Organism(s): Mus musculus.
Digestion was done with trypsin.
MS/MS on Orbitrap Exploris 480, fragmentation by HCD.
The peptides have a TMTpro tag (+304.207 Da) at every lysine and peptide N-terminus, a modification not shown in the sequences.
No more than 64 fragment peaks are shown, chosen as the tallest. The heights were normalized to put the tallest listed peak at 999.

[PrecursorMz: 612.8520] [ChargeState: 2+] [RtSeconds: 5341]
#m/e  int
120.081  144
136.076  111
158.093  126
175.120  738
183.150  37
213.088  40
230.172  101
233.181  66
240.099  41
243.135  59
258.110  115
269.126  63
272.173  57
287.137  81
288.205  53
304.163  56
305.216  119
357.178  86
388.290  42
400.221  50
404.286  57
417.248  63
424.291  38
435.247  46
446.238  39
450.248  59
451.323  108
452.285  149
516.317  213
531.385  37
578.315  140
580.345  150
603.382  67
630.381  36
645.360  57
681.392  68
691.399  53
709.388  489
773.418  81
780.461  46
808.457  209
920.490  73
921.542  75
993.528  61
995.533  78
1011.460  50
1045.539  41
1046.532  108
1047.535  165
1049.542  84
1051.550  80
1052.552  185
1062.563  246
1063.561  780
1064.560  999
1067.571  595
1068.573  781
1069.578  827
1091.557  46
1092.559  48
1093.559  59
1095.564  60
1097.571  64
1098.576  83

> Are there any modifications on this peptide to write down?
None to report.

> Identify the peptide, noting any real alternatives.
  FQEVLER 99%

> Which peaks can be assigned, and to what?
y1 (175.120) | y2 (304.163) | y3 (417.248) | y4 (516.317) | y5 (645.360) | y6 (773.418) | b1 (452.285) | b2 (580.345) | b3 (709.388) | b4 (808.457) | b5 (921.542) | y1-NH3 (158.093) | y2-NH3 (287.137) | y3-NH3 (400.221) | a1 (424.291) | a3 (681.392) | a4 (780.461) | internal-QEV (357.178) | F immonium (120.081) | whole tag (305.216)

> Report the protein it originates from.
T-complex protein 11-like protein 1 (Tcp11l1, Q8BTG3), residues 250 to 256.

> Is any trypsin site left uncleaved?
None were missed.